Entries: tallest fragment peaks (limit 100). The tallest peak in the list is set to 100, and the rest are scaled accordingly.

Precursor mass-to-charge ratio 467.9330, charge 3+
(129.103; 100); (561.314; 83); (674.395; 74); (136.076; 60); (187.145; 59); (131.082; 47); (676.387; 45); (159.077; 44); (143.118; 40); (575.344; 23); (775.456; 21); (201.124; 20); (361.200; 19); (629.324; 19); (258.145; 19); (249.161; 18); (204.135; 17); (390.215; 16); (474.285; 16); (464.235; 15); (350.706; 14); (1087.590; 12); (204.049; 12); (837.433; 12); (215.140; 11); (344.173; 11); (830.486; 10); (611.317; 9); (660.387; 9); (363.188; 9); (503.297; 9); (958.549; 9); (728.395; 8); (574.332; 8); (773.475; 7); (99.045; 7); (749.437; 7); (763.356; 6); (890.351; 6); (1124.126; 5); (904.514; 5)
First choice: VSKEQGVLSLWR, 0.99
Modified residues: none
Chemical formula: C63H104N18O18
Mass error: -0.3 ppm
Cleavages seen: 8 of 11
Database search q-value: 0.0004
Source protein: ADP/ATP translocase (PF3D7_1037300, Q8IJ34)
Residues: 64-75
Precursor neutral mass: 1400.777 Da
Residues whose order the peaks leave open: V1-K3, W11-R12
Fragment assignments:
* 361.20 = y2
* 474.29 = y3
* 561.31 = y4
* 674.40 = y5
* 773.48 = y6
* 830.49 = y7
* 958.55 = y8
* 1087.59 = y9
* 629.32 = b6
* 728.40 = b7
* 344.17 = y2-17
* 611.32 = b6-18
Likely interfering peptide: TLDKYGLIKYPLTSEK, charge 4, m/z 468.01; its peaks: b2 215.14, y3 363.19, y4 464.24, y7 837.43, b8 904.51

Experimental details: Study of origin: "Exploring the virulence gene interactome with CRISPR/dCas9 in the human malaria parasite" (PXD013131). This sample is of Plasmodium falciparum 3D7 origin. The peptides result from digestion with trypsin. The fragmentation method was HCD, and the measurements were made on Q Exactive HF-X.